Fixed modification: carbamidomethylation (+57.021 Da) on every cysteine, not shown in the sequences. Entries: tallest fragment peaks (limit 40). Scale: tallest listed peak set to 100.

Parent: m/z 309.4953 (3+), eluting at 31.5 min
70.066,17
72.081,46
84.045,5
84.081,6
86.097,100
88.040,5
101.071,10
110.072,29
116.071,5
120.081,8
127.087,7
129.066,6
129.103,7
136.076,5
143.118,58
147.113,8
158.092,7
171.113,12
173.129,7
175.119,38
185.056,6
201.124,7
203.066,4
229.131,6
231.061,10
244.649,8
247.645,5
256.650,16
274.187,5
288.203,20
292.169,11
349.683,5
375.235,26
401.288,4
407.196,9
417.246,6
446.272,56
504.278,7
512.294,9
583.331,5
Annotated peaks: 175.12 is y1 | 288.20 is y2 | 375.24 is y3 | 512.29 is y4 | 256.65 is y4²⁺ | 583.33 is y5 | 292.17 is y5²⁺ | 349.68 is y6²⁺ | 407.20 is y7²⁺ | 158.09 is y1-NH3 | 247.65 is y4-H2O²⁺ | 201.12 is a2 | 203.07 is int. DD-CO | 231.06 is int. DD | 86.10 is imm L/I | 88.04 is imm D | 110.07 is imm H
Top candidate: LDDAHSLR
ID confidence: firm
Alternative assignments: n/a
PTMs: none; Molecular formula: C38H63N13O14; Calculated monoisotopic mass: 925.4617 Da; Explained intensity: 50%; Bond coverage: 7 of 7; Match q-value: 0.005

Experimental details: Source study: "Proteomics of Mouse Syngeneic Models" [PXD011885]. Material from Mus musculus was analysed. Sample details: strain: LLCsr; tumor type: lung cancer; extract: membrane-enriched fraction. Protein digestion was performed with trypsin. The mass spectrometer used was Q Exactive, with HCD as the fragmentation method.